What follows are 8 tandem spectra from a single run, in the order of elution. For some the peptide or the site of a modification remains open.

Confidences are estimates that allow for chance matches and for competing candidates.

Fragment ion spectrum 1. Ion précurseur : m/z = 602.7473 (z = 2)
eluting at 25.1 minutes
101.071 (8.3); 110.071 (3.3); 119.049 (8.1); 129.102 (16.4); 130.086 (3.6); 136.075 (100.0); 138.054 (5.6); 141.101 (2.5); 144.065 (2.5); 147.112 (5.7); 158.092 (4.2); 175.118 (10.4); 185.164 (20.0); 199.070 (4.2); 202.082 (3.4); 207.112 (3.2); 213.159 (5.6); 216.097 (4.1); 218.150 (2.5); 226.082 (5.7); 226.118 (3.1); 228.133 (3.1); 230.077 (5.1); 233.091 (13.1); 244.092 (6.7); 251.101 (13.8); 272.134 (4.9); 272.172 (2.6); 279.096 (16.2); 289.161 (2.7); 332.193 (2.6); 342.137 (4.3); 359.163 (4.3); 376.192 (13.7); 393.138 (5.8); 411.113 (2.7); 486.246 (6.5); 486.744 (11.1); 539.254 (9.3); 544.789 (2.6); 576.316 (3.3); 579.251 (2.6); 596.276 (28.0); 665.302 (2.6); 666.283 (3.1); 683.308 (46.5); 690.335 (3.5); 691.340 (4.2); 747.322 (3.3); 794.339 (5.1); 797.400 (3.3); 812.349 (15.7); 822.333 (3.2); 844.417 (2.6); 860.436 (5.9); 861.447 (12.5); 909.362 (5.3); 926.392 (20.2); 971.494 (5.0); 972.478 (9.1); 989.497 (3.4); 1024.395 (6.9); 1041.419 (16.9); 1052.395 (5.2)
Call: YDNESGYSNR
ID confidence: very strong, 99%
Ions assigned: 136.075 is immonium Y | 158.092 is y1-NH3 | 175.118 is y1 | 202.082 is int. SN | 216.097 is int. NE-CO | 226.082 is int. NE-H2O | 230.077 is int. DN | 244.092 is int. NE | 251.101 is a2 | 272.134 is y2-NH3 | 279.096 is b2 | 289.161 is y2 | 359.163 is y3-NH3 | 376.192 is y3 | 393.138 is b3 | 539.254 is y4 | 579.251 is y5-NH3 | 596.276 is y5 | 665.302 is y6-H2O | 666.283 is y6-NH3 | 683.308 is y6 | 794.339 is y7-H2O | 812.349 is y7 | 909.362 is y8-NH3 | 926.392 is y8 | 1024.395 is y9-NH3 | 1041.419 is y9

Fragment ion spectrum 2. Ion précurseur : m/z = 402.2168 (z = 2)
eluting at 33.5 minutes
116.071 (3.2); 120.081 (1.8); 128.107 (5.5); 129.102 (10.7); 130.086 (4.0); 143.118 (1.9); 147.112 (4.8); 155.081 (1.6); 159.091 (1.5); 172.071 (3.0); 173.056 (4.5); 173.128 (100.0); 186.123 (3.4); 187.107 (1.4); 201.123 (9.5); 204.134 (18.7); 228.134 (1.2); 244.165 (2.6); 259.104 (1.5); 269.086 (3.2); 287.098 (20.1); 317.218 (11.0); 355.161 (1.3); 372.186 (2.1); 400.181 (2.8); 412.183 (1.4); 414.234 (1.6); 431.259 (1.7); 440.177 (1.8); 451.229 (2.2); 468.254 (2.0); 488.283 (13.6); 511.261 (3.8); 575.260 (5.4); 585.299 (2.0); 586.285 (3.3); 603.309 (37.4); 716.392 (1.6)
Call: SLDGNLGK
ID confidence: very strong, 99%
Ions assigned: 129.102 is y1-H2O | 130.086 is y1-NH3 | 147.112 is y1 | 172.071 is int. GN | 173.056 is int. DG | 173.128 is a2 | 186.123 is y2-H2O | 187.107 is y2-NH3 | 201.123 is b2 | 204.134 is y2 | 228.134 is int. NL | 287.098 is int. DGN | 317.218 is y3 | 355.161 is b4-H2O | 400.181 is int. LDGN | 414.234 is y4-NH3 | 431.259 is y4 | 488.283 is y5 | 585.299 is y6-H2O | 586.285 is y6-NH3 | 603.309 is y6 | 716.392 is y7

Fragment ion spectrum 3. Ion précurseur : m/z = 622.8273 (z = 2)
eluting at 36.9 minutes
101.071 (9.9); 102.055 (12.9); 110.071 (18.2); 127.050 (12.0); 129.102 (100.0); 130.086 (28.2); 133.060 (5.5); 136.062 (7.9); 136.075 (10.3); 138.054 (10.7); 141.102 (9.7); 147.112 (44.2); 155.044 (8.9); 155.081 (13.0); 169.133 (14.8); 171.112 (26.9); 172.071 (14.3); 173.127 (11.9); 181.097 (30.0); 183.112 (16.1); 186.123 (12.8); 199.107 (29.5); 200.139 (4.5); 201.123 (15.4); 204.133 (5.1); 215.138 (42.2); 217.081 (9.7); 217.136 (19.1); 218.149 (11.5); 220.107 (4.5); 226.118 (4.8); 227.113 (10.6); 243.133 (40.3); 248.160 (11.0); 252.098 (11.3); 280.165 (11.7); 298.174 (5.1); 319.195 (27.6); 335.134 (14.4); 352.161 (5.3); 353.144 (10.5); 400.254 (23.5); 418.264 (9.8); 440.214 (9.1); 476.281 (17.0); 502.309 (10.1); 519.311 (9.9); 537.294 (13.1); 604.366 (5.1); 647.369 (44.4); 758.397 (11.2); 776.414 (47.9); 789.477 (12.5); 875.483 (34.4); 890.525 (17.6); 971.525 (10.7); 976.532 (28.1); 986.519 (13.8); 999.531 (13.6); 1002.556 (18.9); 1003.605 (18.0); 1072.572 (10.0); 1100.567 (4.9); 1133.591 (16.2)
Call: GNPTVEGATVTAK
ID confidence: very strong, 99%
Ions assigned: 102.055 is immonium E | 129.102 is y1-H2O | 130.086 is y1-NH3 | 147.112 is y1 | 155.044 is b2-NH3 | 172.071 is b2 | 200.139 is y2-H2O | 201.123 is y2-NH3 | 218.149 is y2 | 252.098 is b3-NH3 | 280.165 is int. PTV-H2O | 298.174 is int. PTV | 319.195 is y3 | 352.161 is b4-H2O | 353.144 is b4-NH3 | 400.254 is y4-H2O | 418.264 is y4 | 519.311 is y5 | 537.294 is y11 2+ | 647.369 is y7 | 758.397 is y8-H2O | 776.414 is y8 | 875.483 is y9 | 976.532 is y10

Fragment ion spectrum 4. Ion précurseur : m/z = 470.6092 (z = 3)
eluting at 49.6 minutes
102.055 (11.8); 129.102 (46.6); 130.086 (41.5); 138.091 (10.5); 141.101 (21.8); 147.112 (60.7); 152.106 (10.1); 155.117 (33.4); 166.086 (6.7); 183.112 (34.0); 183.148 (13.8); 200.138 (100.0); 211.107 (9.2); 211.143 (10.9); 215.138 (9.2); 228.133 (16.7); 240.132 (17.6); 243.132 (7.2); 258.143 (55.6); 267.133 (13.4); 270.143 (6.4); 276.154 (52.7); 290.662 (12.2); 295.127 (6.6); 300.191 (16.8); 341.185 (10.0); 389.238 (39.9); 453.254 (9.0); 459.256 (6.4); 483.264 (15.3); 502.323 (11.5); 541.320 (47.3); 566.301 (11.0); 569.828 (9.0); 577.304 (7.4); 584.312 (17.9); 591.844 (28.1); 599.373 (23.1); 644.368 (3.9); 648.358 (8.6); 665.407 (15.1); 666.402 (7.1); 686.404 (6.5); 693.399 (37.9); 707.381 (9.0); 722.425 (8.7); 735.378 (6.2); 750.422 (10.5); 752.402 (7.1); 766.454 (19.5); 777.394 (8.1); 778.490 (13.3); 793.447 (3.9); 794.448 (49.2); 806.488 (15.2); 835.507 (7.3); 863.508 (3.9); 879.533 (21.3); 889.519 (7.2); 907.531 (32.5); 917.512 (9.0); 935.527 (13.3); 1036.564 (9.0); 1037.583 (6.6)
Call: NLTPRAASPIIEK
ID confidence: very strong, 99%
Ions assigned: 102.055 is immonium E | 129.102 is y1-H2O | 130.086 is y1-NH3 | 147.112 is y1 | 183.148 is int. PI-CO | 200.138 is a2 | 211.107 is b2-NH3 | 211.143 is int. PI | 215.138 is int. LT | 228.133 is b2 | 243.132 is int. IE | 258.143 is y2-H2O | 276.154 is y2 | 300.191 is y5 2+ | 389.238 is y3 | 483.264 is int. PRAAS | 502.323 is y4 | 541.320 is y10 2+ | 591.844 is y11 2+ | 599.373 is y5 | 686.404 is y6 | 707.381 is b7-NH3

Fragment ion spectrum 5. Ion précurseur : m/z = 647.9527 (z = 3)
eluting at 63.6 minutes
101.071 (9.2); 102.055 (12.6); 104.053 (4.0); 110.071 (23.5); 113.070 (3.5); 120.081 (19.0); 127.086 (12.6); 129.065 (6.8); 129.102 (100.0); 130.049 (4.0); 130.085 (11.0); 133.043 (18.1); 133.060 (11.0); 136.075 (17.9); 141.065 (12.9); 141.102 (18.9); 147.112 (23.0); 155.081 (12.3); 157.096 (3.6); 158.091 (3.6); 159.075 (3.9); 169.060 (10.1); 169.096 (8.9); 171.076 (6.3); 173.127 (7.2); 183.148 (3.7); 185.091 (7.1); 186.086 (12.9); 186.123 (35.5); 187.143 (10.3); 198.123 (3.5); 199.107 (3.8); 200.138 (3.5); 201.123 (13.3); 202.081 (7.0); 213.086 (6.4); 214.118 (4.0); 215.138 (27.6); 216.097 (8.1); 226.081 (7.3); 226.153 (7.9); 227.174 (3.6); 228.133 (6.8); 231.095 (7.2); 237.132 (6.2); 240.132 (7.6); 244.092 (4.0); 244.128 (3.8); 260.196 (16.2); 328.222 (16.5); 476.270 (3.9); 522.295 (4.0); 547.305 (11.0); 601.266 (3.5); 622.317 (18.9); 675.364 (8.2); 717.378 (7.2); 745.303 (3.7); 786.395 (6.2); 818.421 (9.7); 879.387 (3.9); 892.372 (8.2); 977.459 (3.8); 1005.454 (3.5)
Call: ANEFRVC(+57.02)DDC(+57.02)QATN(+0.98)IK
ID confidence: strong, 90%
Ions assigned: 101.071 is immonium Q | 102.055 is immonium E | 120.081 is immonium F | 129.102 is y1-H2O | 130.085 is y1-NH3 | 133.043 is immonium C(cam) | 147.112 is y1 | 158.091 is a2 | 169.060 is b2-NH3 | 186.086 is b2 | 260.196 is y2 | 476.270 is y4 | 547.305 is y5 | 601.266 is b5-NH3 | 675.364 is y6

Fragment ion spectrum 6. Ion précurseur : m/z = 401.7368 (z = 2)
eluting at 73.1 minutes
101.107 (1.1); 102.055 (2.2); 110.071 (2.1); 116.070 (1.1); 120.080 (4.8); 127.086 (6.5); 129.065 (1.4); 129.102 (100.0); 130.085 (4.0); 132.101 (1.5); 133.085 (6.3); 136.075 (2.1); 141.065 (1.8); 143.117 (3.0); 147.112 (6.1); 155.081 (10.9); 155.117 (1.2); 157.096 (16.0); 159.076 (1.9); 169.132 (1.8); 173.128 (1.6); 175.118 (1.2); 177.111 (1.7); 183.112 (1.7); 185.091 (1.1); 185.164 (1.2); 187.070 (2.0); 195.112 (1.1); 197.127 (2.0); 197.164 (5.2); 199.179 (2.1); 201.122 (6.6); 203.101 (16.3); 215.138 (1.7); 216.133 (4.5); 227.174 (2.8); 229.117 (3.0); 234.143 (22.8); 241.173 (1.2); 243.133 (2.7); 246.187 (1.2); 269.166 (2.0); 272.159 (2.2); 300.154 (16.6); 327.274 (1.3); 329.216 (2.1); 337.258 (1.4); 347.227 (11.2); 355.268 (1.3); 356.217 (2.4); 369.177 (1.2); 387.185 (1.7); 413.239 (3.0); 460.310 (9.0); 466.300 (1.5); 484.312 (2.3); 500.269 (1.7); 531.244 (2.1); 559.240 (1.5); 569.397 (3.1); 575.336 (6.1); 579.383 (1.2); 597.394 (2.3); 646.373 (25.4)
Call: GVADILSK
ID confidence: very strong, 99%
Ions assigned: 101.107 is immonium K | 129.102 is a2 | 130.085 is y1-NH3 | 147.112 is y1 | 157.096 is b2 | 159.076 is int. AD-CO | 173.128 is int. LS-CO | 183.112 is int. LS-H2O | 187.070 is int. AD | 199.179 is int. IL-CO | 201.122 is int. LS | 216.133 is y2-H2O | 227.174 is int. IL | 229.117 is int. DI | 234.143 is y2 | 300.154 is int. ADI | 329.216 is y3-H2O | 347.227 is y3 | 413.239 is int. ADIL | 460.310 is y4 | 575.336 is y5 | 646.373 is y6

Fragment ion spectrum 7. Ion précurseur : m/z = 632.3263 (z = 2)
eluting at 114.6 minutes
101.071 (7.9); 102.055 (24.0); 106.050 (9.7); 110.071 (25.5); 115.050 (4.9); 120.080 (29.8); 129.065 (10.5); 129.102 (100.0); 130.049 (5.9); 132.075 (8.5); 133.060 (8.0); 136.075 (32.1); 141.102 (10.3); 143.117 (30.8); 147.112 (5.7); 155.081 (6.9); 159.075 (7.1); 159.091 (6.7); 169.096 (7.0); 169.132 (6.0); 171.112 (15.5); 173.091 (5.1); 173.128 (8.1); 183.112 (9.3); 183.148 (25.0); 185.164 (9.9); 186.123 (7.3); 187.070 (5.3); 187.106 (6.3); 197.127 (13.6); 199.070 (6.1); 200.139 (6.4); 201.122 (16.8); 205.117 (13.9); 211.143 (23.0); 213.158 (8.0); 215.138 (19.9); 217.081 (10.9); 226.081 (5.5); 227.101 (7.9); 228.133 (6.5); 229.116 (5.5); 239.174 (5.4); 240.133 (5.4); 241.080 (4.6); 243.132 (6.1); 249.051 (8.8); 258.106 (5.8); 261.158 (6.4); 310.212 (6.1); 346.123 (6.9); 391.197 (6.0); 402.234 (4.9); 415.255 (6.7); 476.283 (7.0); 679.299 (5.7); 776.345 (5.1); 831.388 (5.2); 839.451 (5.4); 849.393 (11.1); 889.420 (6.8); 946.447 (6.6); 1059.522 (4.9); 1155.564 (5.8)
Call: GILGYSEEPLVS
ID confidence: moderate, 75%
Alternative assignments: other, very weak, 25%
Ions assigned: 102.055 is immonium E | 106.050 is y1 | 136.075 is immonium Y | 143.117 is a2 | 171.112 is b2 | 187.106 is y2-H2O | 205.117 is y2 | 415.255 is y4 | 831.388 is b8-H2O | 849.393 is b8 | 946.447 is b9 | 1059.522 is b10

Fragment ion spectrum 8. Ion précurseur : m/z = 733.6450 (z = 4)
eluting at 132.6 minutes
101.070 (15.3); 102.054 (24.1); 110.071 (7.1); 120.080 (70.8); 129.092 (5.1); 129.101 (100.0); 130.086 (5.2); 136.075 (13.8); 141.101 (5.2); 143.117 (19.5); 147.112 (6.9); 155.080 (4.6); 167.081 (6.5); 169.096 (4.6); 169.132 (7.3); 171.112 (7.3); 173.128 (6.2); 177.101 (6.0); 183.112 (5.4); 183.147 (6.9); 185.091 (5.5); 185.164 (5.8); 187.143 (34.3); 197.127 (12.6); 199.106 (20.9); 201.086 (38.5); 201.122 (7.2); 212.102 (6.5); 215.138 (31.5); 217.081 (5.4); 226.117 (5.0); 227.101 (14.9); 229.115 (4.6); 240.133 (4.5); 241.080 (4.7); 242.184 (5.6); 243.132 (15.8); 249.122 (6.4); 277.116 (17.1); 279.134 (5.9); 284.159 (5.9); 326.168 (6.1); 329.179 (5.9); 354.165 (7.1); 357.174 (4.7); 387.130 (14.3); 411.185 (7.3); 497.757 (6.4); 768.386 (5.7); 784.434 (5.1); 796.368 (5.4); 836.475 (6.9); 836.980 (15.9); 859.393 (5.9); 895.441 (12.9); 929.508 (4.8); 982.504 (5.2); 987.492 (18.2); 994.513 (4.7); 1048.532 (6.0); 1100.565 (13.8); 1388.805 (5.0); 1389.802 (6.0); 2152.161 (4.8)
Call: TLNAC(+57.02)GIEVAETPSVMGETLIKVLKEK as its M+1 isotope
ID confidence: weak, 60%
Alternative assignments: other, weak, 40%
Ions assigned: 102.054 is immonium E | 129.101 is y1-H2O | 130.086 is y1-NH3 | 147.112 is y1 | 187.143 is a2 | 197.127 is b2-H2O | 215.138 is b2 | 329.179 is b3 | 836.475 is y15 2+ | 836.980 is y15 2+ isotope | 859.393 is b8 | 1388.805 is y12 | 1389.802 is y12 isotope

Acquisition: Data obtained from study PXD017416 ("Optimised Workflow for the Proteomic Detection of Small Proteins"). Species of origin: Bacillus subtilis subsp. subtilis str. 168. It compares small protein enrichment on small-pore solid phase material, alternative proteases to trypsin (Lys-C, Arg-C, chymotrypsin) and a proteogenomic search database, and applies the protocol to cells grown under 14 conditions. Digest: trypsin. Fragmentation was done with HCD.